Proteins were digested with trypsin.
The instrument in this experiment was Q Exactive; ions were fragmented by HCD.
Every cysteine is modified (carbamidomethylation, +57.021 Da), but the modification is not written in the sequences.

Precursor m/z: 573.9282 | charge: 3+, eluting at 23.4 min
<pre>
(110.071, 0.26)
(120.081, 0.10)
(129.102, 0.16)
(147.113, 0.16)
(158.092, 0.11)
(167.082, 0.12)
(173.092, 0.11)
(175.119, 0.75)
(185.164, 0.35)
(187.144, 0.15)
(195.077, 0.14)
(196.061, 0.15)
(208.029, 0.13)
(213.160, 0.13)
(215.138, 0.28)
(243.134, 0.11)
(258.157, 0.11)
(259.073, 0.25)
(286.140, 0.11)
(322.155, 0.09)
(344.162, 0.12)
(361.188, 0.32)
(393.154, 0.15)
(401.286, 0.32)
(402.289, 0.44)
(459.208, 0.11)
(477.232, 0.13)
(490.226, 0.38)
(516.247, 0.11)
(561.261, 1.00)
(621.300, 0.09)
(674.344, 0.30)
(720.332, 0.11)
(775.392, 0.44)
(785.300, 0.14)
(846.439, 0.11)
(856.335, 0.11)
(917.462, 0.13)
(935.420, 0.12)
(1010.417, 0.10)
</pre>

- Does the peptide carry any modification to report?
  Yes. On the peptide: oxidation on M2 and oxidation on M6.

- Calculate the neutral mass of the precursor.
  Neutral mass: 1718.763 Da; formula: (m/z − 1.00728) × 3.

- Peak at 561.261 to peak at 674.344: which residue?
  That is a gap of 113.083, so it matches leucine or isoleucine (L/I) (residue mass 113.084).

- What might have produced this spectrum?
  {"EM[Oxidation]LEHM[Oxidation]AATLAEGER": "very high, 99%"}

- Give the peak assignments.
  {"110.071": "imm(H)", "158.092": "y1-NH3", "173.092": "internal AT", "175.119": "y1", "187.144": "internal TL-CO", "215.138": "internal TL", "243.134": "internal LE", "259.073": "b2-H2O", "344.162": "y3-NH3", "361.188": "y3", "393.154": "b6-H2O^2", "490.226": "y4", "561.261": "y5", "674.344": "y6", "775.392": "y7", "785.300": "b6-H2O", "846.439": "y8", "856.335": "b7-H2O", "917.462": "y9"}

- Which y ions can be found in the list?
  y1, y3, y4, y5, y6, y7, y8 and y9.